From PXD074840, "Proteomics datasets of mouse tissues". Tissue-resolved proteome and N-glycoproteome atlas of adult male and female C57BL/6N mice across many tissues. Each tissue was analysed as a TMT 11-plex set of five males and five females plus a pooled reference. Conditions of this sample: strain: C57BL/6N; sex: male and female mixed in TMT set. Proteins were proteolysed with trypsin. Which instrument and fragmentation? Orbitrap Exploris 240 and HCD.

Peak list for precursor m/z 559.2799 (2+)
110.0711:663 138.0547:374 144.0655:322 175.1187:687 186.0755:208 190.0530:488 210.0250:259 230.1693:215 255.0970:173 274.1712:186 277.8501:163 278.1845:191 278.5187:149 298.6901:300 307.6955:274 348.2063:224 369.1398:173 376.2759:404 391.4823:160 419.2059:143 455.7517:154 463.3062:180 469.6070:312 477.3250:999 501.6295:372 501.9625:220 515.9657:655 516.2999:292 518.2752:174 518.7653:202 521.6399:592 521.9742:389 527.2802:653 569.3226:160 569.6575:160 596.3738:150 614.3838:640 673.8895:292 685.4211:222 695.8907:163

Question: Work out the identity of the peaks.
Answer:
| m/z | ion |
|---|---|
| 110.0711 | imm H |
| 190.0530 | b1 |
| 230.1693 | intact tag |
| 255.0970 | b2-CH4SO |
| 369.1398 | b3-CH4SO |
| 376.2759 | y1 |
| 455.7517 | y6-H2O++ |
| 477.3250 | y2 |
| 527.2802 | p-CH4SO++ |
| 596.3738 | y3-H2O |
| 614.3838 | y3 |
| 685.4211 | y4 |

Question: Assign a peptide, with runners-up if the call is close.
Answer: [Acetyl]-M[Oxidation]ENAHTK[TMT6plex]
How sure: confident

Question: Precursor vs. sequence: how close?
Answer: From the calculated m/z, 559.2791, an error of +1.4 ppm follows.

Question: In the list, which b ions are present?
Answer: b1.

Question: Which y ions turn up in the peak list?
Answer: y1, y2, y3 and y4.